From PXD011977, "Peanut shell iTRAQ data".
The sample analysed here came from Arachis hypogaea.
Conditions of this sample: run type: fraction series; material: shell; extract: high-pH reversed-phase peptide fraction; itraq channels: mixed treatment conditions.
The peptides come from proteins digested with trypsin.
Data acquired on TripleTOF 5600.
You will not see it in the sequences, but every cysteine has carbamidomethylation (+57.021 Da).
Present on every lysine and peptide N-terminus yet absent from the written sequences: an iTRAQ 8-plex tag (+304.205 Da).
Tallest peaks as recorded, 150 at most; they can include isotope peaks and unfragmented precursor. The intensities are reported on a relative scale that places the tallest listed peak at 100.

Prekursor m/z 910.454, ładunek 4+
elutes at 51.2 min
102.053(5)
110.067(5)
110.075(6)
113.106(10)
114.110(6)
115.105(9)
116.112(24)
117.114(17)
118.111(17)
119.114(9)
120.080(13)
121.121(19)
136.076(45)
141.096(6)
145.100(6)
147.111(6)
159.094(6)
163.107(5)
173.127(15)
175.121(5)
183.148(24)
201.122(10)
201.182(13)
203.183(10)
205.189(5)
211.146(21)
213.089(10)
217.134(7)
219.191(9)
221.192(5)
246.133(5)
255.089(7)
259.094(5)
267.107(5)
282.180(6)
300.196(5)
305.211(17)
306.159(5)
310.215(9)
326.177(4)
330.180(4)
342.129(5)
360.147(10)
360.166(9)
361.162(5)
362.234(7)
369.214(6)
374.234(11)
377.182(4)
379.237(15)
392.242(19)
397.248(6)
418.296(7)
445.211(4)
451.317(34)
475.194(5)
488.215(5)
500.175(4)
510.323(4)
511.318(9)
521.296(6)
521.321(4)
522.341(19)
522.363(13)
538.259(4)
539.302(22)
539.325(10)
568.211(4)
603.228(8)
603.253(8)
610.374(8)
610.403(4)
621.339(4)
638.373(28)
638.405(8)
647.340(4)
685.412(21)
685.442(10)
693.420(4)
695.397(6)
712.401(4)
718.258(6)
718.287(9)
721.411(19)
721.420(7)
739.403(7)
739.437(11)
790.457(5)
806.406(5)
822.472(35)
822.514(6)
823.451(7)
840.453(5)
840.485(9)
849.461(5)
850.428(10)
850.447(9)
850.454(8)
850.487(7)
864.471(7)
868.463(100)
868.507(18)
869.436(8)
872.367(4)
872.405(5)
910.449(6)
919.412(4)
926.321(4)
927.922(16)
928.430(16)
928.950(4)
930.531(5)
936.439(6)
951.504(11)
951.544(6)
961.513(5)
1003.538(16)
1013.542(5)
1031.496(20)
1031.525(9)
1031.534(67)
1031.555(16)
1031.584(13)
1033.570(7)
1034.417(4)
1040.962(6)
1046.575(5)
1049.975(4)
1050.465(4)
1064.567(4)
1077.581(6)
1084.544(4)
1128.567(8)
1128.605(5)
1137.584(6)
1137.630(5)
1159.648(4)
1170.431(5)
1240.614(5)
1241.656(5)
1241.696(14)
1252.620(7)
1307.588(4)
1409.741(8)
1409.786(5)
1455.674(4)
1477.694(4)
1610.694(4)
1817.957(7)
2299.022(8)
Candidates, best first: {"SFVTEYPIVSIEDPFDQDDWEHYAK": 0.99}
PTMs: only the fixed ones; Chemical formula: C154[13C]14H240N36[15N]2O52; Theoretical neutral mass: 3637.7714 Da; Explained intensity: 51%; Bonds covered: 19 of 24; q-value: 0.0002; Precursor neutral mass: 3637.787 Da; Order taken from the database: S10-I11, E12-D13, P14-F15, D16-D18
Annotation: [(868.463, "b5"), (1031.534, "b6"), (136.076, "immonium Y"), (822.472, "y4"), (451.317, "y1"), (638.373, "b3"), (116.112, "tag reporter"), (539.302, "b2"), (685.412, "y3"), (121.121, "tag reporter"), (392.242, "b1"), (117.114, "tag reporter"), (118.111, "tag reporter"), (305.211, "cleaved tag"), (1003.538, "a6"), (927.922, "y12^2"), (928.430, "y12^2 M+1"), (173.127, "int VT-CO"), (522.363, "y2"), (951.504, "y5"), (739.437, "b4"), (201.122, "int VT"), (113.106, "tag reporter"), (511.318, "a2"), (119.114, "tag reporter"), (115.105, "tag reporter"), (1409.741, "b10-H2O"), (2299.022, "y16"), (610.374, "a3"), (850.454, "b5-H2O"), (721.420, "b4-H2O"), (1252.620, "y7"), (521.296, "b2-H2O"), (718.258, "int PFDQDD"), (114.110, "tag reporter"), (159.094, "immonium W"), (910.449, "p^4"), (1040.962, "y14-H2O^2"), (1137.584, "y6"), (1013.542, "b6-H2O"), (342.129, "int EDP"), (1241.656, "b8"), (267.107, "int EH"), (1128.605, "b7"), (102.053, "immonium E"), (919.412, "y12-NH3^2"), (510.323, "int PIVSI"), (1610.694, "y10"), (1049.975, "y14^2"), (1477.694, "b22^2"), (568.211, "int DWEH")]